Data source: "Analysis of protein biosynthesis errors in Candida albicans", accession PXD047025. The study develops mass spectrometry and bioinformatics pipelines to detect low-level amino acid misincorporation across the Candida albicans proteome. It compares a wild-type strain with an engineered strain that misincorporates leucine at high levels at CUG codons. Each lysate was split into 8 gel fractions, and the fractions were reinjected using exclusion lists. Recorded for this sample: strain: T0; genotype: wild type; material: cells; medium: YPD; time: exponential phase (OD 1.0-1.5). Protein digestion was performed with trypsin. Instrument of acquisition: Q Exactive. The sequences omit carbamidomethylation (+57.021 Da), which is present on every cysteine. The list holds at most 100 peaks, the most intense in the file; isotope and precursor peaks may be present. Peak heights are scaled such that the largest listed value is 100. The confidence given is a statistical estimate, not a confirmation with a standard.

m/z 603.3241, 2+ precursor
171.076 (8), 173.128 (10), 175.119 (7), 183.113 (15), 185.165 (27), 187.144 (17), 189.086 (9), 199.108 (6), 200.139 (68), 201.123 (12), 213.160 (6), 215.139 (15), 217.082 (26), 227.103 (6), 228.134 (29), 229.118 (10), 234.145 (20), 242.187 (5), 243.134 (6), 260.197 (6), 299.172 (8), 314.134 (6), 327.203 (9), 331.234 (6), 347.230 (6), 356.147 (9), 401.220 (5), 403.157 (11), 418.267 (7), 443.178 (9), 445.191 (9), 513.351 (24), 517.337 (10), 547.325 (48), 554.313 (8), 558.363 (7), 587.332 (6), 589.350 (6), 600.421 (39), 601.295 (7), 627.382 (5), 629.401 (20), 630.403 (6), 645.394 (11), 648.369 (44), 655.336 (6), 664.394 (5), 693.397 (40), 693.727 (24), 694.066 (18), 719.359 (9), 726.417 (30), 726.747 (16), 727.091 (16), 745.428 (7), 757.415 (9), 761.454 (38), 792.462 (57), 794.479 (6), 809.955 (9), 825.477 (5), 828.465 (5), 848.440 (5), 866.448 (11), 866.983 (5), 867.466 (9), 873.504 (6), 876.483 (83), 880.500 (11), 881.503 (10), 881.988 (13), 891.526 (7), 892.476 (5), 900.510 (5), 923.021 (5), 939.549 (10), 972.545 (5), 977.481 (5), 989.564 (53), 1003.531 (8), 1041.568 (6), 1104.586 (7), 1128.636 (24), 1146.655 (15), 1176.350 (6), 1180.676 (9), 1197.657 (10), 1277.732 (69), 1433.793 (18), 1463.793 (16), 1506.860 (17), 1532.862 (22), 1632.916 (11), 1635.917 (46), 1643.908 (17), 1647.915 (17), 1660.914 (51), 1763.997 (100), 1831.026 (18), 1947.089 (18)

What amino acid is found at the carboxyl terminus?
Lysine (K)

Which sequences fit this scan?
TDLDLTPFGVK
ID confidence: very high, 99%

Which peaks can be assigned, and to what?
189.086 = a2+, 217.082 = b2+, 445.191 = b4+, 547.325 = y5+, 648.369 = y6+, 761.454 = y7+, 876.483 = y8+, 972.545 = y9-NH3+, 989.564 = y9+, 1104.586 = y10+
Likely co-fragmented peptide: NLVSNIKEQLRLDHVQVALSK, charge 4, m/z 601.85; its peaks: 228.134 = b2+, 234.145 = y2+, 327.203 = b3+, 347.230 = y3+, 418.267 = y4+, 517.337 = y5+, 645.394 = y6+, 1635.917 = y14+, 1660.914 = b14+